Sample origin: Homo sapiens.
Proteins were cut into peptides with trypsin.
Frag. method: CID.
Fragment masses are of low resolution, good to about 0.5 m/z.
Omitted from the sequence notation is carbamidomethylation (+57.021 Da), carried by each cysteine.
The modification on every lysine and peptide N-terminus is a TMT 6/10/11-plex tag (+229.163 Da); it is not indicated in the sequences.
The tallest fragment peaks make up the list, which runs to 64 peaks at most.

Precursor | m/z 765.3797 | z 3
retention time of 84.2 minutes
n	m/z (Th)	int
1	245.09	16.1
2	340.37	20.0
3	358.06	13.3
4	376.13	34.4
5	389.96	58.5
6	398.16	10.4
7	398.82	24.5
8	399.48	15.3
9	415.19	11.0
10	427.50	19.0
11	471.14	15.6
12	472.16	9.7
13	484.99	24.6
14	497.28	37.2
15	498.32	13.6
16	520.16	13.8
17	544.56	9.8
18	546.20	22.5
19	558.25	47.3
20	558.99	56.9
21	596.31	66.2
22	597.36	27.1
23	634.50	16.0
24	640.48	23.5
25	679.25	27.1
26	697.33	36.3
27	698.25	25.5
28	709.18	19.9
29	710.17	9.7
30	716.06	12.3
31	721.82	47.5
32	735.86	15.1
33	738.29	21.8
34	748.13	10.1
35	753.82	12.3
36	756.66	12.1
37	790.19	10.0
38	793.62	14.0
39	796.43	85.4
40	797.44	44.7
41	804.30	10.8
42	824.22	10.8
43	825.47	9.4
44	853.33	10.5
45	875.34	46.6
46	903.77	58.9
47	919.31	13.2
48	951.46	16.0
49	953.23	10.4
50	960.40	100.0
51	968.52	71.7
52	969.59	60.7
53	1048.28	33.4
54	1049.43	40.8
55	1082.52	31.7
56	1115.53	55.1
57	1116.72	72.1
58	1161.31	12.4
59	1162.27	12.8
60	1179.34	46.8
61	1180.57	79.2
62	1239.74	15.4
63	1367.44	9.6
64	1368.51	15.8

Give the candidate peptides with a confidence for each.
PAVVTVGDFPEEDYGLDEI (0.99)

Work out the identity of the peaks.
376.13 = y3 +DEI, 546.20 = y5 +GL, 709.18 = y6 +Y, 824.22 = y7 +D, 953.23 = y8 +E, 1179.34 = y10 +PE, 398.16 = b2 +PA, 497.28 = b3 +V, 596.31 = b4 +V, 697.33 = b5 +T, 796.43 = b6 +V, 398.82 = b6(2+), 853.33 = b7 +G, 968.52 = b8 +D, 1115.53 = b9 +F, 558.25 = b9(2+), 735.86 = b12(2+) +PEE, 793.62 = b13(2+) +D, 875.34 = b14(2+) +Y, 903.77 = b15(2+) +G, 960.40 = b16(2+) +L, 358.06 = y3-H2O, 471.14 = y4-H2O, 1082.52 = y9 or b18(2+), 498.32 = b3 M+1, 597.36 = b4 M+1, 710.17 = y6 M+1, 797.44 = b6 M+1

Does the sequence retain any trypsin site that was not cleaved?
Zero.

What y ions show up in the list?
y3, y5, y6, y7, y8 and y10.